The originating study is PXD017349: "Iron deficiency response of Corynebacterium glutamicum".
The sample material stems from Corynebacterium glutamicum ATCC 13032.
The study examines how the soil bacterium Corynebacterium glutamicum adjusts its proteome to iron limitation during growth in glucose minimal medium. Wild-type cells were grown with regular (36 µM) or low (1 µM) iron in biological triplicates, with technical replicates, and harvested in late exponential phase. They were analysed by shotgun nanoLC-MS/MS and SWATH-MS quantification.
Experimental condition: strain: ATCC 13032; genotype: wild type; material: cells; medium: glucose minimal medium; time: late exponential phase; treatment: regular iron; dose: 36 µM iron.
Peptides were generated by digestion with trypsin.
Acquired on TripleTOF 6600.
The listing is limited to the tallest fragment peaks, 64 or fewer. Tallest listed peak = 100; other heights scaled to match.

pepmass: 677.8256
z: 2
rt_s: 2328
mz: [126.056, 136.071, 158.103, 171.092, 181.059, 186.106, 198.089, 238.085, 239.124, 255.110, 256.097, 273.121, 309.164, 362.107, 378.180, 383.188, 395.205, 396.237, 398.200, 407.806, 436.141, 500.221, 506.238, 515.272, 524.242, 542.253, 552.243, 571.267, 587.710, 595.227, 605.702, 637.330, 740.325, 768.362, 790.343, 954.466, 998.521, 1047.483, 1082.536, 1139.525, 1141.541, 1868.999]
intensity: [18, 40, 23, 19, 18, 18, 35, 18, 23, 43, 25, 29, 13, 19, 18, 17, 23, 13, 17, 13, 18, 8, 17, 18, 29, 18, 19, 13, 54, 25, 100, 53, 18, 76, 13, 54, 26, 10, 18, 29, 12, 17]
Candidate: QSGQSVMLEYGR [confident]
Chemical formula: C56H91N17O20S
Theoretical neutral mass: 1353.6347 Da
Error: +1.4 ppm
Share of listed intensity explained: 39%
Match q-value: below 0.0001
From protein: Hypothetical membrane protein (Cgl0187, Q8NTW5)
Residues: 949-960
Neutral mass: 1353.637 Da
Explained peaks: 768.362 [y6] | 954.466 [y8] | 637.330 [y5] | 255.110 [b3-H2O] | 198.089 [b2-H2O] | 524.242 [y4] | 273.121 [b3] | 256.097 [b3-NH3] | 395.205 [y3] | 378.180 [y3-NH3] | 1082.536 [y9] | 506.238 [y4-H2O]